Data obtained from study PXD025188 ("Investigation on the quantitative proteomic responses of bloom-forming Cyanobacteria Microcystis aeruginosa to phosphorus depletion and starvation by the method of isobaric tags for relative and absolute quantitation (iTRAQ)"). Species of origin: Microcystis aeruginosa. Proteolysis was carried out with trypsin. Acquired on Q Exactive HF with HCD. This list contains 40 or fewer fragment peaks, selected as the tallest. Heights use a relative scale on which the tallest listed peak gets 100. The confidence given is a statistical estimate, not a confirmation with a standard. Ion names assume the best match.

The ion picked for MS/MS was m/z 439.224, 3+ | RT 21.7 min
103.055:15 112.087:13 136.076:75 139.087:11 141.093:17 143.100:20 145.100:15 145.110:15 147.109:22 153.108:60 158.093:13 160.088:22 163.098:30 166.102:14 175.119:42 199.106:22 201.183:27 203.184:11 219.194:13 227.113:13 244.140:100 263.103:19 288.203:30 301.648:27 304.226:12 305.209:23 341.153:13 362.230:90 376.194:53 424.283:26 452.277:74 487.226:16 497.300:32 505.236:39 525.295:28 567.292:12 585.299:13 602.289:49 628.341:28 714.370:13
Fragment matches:
175.119: y(1) +R
376.194: y(3) +NS
505.236: y(4) +E
602.289: y(5) +P
301.648: y(5)²⁺
452.277: b(1) +[iTRAQ8plex]-F
714.370: b(3) +FD
158.093: y(1)-NH3
244.140: y(2)-H2O
487.226: y(4)-H2O
424.283: a(1)
112.087: R-NH3 immonium
Peptide: [iTRAQ8plex]-FFDPENSR (confidence 0.99)
PTMs: an iTRAQ 8-plex tag on the N-terminus
Share of listed intensity explained: 40%
Cleavages seen: 5 of 7
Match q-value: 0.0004
Taxon: Microcystis aeruginosa
Precursor neutral mass: 1314.650 Da